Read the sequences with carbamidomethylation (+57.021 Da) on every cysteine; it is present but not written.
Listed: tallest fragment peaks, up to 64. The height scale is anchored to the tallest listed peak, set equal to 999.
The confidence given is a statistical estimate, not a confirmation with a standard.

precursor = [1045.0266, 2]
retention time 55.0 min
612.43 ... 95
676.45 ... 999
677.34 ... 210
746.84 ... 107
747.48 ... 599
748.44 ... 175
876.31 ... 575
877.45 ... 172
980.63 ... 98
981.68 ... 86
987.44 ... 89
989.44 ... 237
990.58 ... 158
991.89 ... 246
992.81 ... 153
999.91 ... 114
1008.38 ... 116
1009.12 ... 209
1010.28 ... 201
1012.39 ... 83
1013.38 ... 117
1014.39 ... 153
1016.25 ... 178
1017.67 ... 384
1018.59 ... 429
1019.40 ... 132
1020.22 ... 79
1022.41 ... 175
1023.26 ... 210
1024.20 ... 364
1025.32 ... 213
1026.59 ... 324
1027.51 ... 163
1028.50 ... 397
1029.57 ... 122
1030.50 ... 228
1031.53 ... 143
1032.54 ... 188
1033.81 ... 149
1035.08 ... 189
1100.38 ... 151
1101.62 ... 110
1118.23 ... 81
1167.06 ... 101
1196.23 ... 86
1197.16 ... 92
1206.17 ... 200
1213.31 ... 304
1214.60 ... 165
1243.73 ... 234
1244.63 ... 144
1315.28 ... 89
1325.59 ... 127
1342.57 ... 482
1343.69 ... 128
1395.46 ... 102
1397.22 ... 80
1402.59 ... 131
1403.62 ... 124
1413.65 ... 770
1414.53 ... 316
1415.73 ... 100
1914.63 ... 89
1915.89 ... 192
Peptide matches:
1) DILM[+15.9949]VVGNEIIEAPM[+15.9949]AWR | 90%
Molecular formula: C92H149N23O28S2
Calculated mass: 2088.0384 Da
Share of listed intensity explained: 42%
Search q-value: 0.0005
Protein match: Glycine amidinotransferase, mitochondrial (Gatm, Q9D964)
Organism: Mus musculus
Stretches of unproven order: D1-V6, G7-E9, P14-R18
Annotated peaks:
676.45: y5
677.34: y5+i
747.48: y6
748.44: y6+i
876.31: y7
877.45: y7+i
987.44: b9
989.44: y8
990.58: y8+i
1100.38: b10
1214.60: y10-17
1325.59: b12-17
1342.57: b12
1343.69: b12+i
1402.59: y12
1403.62: y12+i
1413.65: b13
1414.53: b13+i

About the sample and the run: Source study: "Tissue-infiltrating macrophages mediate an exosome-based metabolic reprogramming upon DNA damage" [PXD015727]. The material is from Mus musculus. Conditions of this sample: run type: fraction series; material: bone marrow-derived macrophage conditioned medium; medium: serum-free medium; time: 24 hours culture; extract: SDS-PAGE gel slices, in-gel trypsin digest. Proteins were digested with trypsin. For these measurements the instrument was LTQ Orbitrap. Low-resolution MS/MS; allow 0.5 m/z on fragment masses.